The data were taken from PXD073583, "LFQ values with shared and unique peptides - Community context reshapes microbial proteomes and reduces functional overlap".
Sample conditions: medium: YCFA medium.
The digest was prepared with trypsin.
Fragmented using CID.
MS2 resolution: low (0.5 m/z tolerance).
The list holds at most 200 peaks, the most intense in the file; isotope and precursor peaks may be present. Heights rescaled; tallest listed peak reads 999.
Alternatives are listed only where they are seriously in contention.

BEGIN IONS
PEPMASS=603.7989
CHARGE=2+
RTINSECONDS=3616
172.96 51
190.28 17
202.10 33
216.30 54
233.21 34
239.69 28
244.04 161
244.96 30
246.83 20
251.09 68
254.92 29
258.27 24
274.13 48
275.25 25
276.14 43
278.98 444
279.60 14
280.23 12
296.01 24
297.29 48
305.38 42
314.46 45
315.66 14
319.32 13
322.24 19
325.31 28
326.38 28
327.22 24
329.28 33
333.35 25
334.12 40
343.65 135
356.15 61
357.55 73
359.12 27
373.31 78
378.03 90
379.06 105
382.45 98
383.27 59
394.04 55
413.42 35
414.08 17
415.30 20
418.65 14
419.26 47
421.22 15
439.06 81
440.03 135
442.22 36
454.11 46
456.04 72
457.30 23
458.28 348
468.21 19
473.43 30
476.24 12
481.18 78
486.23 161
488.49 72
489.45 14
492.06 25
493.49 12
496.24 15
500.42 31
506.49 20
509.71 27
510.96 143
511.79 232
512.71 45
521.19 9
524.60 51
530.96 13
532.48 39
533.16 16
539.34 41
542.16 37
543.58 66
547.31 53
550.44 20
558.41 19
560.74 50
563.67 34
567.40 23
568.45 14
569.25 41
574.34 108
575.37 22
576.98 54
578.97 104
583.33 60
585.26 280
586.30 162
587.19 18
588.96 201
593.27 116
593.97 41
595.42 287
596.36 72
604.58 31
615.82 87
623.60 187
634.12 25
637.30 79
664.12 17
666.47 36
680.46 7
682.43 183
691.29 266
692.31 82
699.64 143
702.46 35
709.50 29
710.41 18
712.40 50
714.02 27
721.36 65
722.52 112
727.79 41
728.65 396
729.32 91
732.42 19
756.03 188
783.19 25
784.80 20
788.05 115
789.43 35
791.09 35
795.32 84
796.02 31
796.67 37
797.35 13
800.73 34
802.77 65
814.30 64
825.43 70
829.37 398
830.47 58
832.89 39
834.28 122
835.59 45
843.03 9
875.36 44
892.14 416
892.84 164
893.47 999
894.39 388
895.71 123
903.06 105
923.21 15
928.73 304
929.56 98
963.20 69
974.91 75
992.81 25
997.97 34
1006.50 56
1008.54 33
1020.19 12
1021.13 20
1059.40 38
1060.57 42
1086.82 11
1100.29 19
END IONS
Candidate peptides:
1. DYVDIDIEPK, 95%
Monoisotopic mass: 1205.5816 Da | Precursor mass error: +1.4 ppm | Share of listed intensity explained: 16% | Bonds covered: 6 of 9 | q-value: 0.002 | Protein match: Phenylalanine--tRNA ligase beta subunit (pheT, A0A1M5ZK44) | Position in protein: 10-19 | Taxon: Butyrivibrio fibrisolvens | Observed mass: 1205.583 Da | Order not shown by the fragments: D1-Y2, D4-D6
Annotation: 244.04 -> y2, 251.09 -> a2, 278.98 -> b2, 373.31 -> y3, 378.03 -> b3, 486.23 -> y4, 721.36 -> b6, 829.37 -> y7, 830.47 -> y7 isotope, 834.28 -> b7, 928.73 -> y8, 929.56 -> y8 isotope, 1060.57 -> b9